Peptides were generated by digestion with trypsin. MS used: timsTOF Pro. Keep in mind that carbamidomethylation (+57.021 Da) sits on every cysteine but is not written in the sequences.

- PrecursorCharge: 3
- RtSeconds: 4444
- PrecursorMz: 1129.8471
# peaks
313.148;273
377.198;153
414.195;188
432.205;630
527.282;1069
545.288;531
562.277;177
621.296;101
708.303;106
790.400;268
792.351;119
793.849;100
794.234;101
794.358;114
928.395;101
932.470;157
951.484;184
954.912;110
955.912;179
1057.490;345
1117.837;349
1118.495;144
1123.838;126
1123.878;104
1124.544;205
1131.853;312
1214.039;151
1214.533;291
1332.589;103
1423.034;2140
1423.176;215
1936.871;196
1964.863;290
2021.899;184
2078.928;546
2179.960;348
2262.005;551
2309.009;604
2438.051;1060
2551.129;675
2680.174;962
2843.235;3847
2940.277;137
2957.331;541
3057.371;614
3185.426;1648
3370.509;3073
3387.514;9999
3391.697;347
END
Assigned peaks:
313.148: b3-H2O+
377.198: y3+
414.195: b4-H2O+
432.205: b4+
527.282: b5-H2O+
545.288: b5+
562.277: y5+
792.351: y14++
932.470: b8-H2O+
954.912: y17++
1123.838: precursor-H2O+++
1936.871: a17+
1964.863: b17+
2021.899: y18+
2078.928: y19+
2179.960: y20+
2309.009: y21+
2438.051: y22+
2551.129: y23+
2680.174: y24+
2843.235: y25+
2940.277: b26+
3057.371: y27+
3185.426: y28+
3387.514: precursor+
Match: TTQTIYELEETGIHGMCPSNYATEVNAETK
Posterior probability: 99%
Formula: C143H223N37O54S2 | Monoisotopic mass: 3386.5283 Da | Cleavages seen: 17 of 29 | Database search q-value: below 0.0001 | Source protein: Vitellogenin 3, phosvitinless (vtg3, A0A8D0AVN1) | Residues: 146-175 | Neutral mass: 3386.519 Da | Order taken from the database: H14-M16, P18-V25, E28-K30